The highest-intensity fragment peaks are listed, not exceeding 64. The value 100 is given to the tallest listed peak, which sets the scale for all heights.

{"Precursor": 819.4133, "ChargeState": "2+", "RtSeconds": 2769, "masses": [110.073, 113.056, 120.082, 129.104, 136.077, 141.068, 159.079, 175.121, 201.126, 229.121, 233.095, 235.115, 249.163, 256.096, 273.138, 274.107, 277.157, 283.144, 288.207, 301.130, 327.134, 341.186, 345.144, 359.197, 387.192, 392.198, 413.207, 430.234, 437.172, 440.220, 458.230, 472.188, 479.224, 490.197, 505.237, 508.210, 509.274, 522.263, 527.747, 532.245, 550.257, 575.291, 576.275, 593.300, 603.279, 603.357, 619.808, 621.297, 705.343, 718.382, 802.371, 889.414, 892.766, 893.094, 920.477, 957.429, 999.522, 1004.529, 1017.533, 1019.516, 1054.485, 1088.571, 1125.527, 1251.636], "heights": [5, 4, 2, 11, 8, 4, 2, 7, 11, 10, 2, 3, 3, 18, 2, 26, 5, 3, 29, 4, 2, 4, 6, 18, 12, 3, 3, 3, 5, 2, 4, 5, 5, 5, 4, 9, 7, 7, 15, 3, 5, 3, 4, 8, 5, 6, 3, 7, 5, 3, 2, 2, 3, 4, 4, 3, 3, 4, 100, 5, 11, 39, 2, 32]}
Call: GTDIYAPTTDTVDLR
Confidence in the match: almost certain, 99%
Mods: none | Theoretical neutral mass: 1636.7944 Da | Precursor neutral mass: 1636.812 Da | Residues whose order the peaks leave open: G1-T2, T11-D13
Marked peaks:
- y1 +R, 175.121
- y2 +L, 288.207
- y5 +TVD, 603.357
- y6 +D, 718.382
- y8 +TT, 920.477
- y9 +P, 1017.533
- y9^2, 509.274
- y10 +A, 1088.571
- y11 +Y, 1251.636
- b2 +GT, 159.079
- b3 +D, 274.107
- b4 +I, 387.192
- b5 +Y, 550.257
- b6 +A, 621.297
- y9-H2O, 999.522
- b2-H2O, 141.068
- b3-H2O, 256.096
- b5-H2O, 532.245
- b6-H2O, 603.279
- a4, 359.197
- a5, 522.263
- a6, 593.300
- TV internal, 201.126
- DI internal, 229.121
- IY-CO internal, 249.163
- IY internal, 277.157
- immonium Y, 136.077

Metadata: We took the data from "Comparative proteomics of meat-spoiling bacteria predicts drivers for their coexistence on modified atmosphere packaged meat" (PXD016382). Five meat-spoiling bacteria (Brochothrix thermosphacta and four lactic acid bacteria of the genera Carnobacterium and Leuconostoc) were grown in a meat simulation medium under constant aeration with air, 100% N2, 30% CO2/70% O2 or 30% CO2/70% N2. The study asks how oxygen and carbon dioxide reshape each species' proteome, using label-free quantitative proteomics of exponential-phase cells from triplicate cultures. Conditions of this sample: material: bacterial cells; medium: meat simulation medium; time: exponential growth phase. The digest was prepared with trypsin. Note that the data were acquired on Q Exactive HF-X with HCD fragmentation.